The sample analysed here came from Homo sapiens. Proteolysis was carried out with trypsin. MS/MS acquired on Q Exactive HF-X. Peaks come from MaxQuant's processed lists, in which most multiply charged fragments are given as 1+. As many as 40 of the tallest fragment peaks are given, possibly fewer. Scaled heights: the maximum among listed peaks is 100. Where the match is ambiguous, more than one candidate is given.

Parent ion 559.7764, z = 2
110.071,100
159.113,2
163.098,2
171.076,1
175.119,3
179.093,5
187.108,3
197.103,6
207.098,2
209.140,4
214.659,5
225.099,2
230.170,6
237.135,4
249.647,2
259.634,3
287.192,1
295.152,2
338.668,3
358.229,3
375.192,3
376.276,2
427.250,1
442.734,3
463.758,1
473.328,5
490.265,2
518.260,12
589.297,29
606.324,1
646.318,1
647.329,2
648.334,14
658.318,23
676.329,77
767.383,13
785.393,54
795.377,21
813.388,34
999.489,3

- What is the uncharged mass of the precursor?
  (m/z − 1.00728) × 2 = 1117.538 Da.

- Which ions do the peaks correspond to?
  - y2, 207.098
- b1, 287.192
- b2, 358.229
- b3, 518.260
- b4, 589.297
- b5, 676.329
- b6, 813.388
- b8, 999.489
- b5-H2O, 658.318
- b6-H2O, 795.377
- a3, 490.265
- a5, 648.334
- a6, 785.393
- internal VS-CO, 159.113
- internal VS, 187.108
- internal SH-CO, 197.103
- internal HV-CO, 209.140
- internal SH, 225.099
- internal HV, 237.135
- immonium H, 110.071
- intact tag, 230.170

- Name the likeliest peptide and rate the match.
  (tmt)-GAC(cam)ASHVST
Match confidence: confident, 99%

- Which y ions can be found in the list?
  y2.